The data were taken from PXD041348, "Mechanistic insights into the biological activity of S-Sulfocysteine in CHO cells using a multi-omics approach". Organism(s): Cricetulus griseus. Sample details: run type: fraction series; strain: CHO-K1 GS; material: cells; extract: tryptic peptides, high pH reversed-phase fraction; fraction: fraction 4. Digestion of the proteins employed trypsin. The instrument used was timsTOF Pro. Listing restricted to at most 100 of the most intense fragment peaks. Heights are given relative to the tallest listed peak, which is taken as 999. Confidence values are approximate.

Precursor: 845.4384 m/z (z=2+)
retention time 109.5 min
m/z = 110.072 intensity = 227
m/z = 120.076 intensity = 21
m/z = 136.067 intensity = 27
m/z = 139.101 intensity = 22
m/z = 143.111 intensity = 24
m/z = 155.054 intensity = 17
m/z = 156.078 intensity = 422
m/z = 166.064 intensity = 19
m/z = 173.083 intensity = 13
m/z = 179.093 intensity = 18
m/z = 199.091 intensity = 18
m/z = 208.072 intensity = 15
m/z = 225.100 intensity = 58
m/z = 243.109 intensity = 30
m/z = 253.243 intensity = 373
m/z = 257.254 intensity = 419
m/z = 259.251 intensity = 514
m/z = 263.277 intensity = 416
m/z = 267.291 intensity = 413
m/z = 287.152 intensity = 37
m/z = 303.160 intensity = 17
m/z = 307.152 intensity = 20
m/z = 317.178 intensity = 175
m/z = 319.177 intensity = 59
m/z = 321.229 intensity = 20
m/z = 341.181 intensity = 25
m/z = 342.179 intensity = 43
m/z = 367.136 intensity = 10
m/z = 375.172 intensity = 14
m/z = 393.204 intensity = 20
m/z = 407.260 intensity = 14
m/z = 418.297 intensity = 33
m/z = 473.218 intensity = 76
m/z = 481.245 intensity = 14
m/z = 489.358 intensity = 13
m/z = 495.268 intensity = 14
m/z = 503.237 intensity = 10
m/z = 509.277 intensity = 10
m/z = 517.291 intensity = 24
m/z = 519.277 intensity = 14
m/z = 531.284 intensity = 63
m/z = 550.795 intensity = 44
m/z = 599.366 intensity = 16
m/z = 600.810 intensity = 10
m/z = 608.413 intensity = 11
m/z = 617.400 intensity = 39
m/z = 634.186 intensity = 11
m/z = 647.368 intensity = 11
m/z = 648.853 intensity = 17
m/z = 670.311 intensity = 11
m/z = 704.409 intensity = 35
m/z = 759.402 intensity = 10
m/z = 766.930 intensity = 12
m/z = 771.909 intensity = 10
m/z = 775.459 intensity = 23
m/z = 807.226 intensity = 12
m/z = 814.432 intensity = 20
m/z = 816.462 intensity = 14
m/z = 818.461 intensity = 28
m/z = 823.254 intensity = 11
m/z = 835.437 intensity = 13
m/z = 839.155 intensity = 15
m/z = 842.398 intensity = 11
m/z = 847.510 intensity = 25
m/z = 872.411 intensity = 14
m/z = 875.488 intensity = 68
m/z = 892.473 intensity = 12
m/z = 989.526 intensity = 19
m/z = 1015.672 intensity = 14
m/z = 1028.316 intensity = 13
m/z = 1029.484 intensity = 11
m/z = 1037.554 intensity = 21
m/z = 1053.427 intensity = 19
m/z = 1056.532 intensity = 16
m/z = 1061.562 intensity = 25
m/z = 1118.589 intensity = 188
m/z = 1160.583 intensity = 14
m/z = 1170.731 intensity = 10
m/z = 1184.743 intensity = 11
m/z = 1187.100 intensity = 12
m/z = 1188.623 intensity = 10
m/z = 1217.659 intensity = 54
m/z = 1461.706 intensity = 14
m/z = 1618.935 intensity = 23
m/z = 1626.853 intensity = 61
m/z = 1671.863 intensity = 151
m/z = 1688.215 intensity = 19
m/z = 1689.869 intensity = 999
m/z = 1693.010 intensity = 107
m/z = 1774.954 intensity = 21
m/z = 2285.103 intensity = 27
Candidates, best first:
  (+304.21)-LAQSNGWGVMVSH (almost certain)
Modified residues: a TMTpro tag on the N-terminus | Formula: C68[13C]7H117N19[15N]2O21S | Error: -0.4 ppm | Explained intensity: 37% | Neutral mass: 1688.862 Da | Specificity: one end was not made by the enzyme
Identified fragments: Imm-H = 110.072, y1 = 156.078, y2-H2O = 225.100, y2 = 243.109, y3 = 342.179, b1 = 418.297, y4 = 473.218, b3 = 617.400, b5 = 818.461, y8 = 872.411, b6 = 875.488, b7 = 1061.562, b8 = 1118.589, b9 = 1217.659, prec = 1689.869